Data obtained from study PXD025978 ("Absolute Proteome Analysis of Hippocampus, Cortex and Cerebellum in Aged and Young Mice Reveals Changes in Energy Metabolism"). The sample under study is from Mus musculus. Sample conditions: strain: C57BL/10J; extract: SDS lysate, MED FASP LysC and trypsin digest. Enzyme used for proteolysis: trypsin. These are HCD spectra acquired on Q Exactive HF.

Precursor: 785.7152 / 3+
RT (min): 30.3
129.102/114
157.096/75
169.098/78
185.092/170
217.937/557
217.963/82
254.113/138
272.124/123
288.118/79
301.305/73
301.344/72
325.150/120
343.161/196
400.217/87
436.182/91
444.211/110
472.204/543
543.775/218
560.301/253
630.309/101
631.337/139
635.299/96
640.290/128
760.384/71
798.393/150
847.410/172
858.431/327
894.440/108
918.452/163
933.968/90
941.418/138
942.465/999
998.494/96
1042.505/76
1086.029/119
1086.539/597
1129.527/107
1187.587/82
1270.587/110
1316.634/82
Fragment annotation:
mz,ion
560.30,y6
631.34,y7 +A
760.38,y8 +E
847.41,y9 +S
918.45,y10 +A
1086.54,y12 +PA
543.78,y12^2
1187.59,y13 +T
1316.63,y14 +E
858.43,y18^2
942.47,y20^2 +PA
1042.51,y22^2 +AE
1086.03,y23^2 +S
1129.53,y24^2 +S
185.09,b2 +PS
272.12,b3 +S
343.16,b4 +A
472.20,b5 +E
640.29,b7 +PA
635.30,b13^2
798.39,b17^2
129.10,y1-H2O
933.97,y20-NH3^2
998.49,y21-NH3^2
254.11,b3-H2O
325.15,b4-H2O
157.10,a2
444.21,a5
169.10,int. PA
288.12,int. SAE
400.22,int. PSSK
630.31,int. PSSKET
Rank 1: PSSAEPAPSSKETPAASEAPSSAAK
P(correct): 0.99
Modified residues: none
Chemical formula: C98H159N27O40
Monoisotopic mass: 2354.1238 Da
Precursor mass error: +0.0 ppm
Bonds covered: 14 of 24
Organism: Mus musculus